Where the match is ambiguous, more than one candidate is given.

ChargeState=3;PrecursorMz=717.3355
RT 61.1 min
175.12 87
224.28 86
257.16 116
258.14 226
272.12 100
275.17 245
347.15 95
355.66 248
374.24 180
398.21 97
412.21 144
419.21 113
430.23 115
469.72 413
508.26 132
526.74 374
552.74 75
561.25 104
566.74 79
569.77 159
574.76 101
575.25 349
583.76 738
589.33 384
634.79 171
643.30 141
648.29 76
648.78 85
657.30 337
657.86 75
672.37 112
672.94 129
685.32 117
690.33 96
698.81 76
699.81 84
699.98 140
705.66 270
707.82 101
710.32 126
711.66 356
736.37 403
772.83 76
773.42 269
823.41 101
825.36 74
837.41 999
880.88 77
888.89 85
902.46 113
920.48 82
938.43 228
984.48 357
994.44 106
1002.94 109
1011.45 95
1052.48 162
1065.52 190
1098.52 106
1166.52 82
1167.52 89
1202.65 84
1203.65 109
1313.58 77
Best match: KGGAGHSDLDNNFTM[Oxidation]SQVQK
ID confidence: secure
Monoisotopic mass: 2148.9858 Da
Precursor mass error: -0.5 ppm
Cleavages seen: 12 of 19
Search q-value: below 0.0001
Species: Drosophila melanogaster
Neutral mass: 2148.985 Da
Peak identities: [(257.16, "y2-H2O"), (258.14, "y2-NH3"), (275.17, "y2"), (347.15, "b8-NH3(2+)"), (355.66, "b8(2+)"), (374.24, "y3"), (412.21, "b9(2+)"), (419.21, "y7(2+)"), (469.72, "b10(2+)"), (508.26, "b6"), (526.74, "b11(2+)"), (574.76, "b12-H2O(2+)"), (575.25, "b12-NH3(2+)"), (583.76, "b12(2+)"), (589.33, "y5"), (648.29, "b13-H2O(2+)"), (648.78, "b13-NH3(2+)"), (657.30, "b13(2+)"), (672.37, "y6-CH4SO"), (698.81, "b14-H2O(2+)"), (707.82, "b14(2+)"), (710.32, "b8"), (711.66, "prec-NH3(3+)"), (736.37, "y6"), (772.83, "b15-NH3(2+)"), (773.42, "y7-CH4SO"), (823.41, "b9"), (837.41, "y7"), (888.89, "b17(2+)"), (920.48, "y8-CH4SO"), (938.43, "b10"), (984.48, "y8"), (1002.94, "y19-NH3(2+)"), (1011.45, "y19(2+)"), (1052.48, "b11"), (1098.52, "y9"), (1166.52, "b12"), (1167.52, "b12+i"), (1313.58, "b13")]

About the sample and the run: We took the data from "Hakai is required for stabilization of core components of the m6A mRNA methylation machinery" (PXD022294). Taxonomy: Drosophila melanogaster. The sample: strain: S2R+; material: cells; genotype: control knockdown (lacZ dsRNA). Proteins were cut into peptides with trypsin. The fragmentation method was HCD, and the measurements were made on Q Exactive Plus.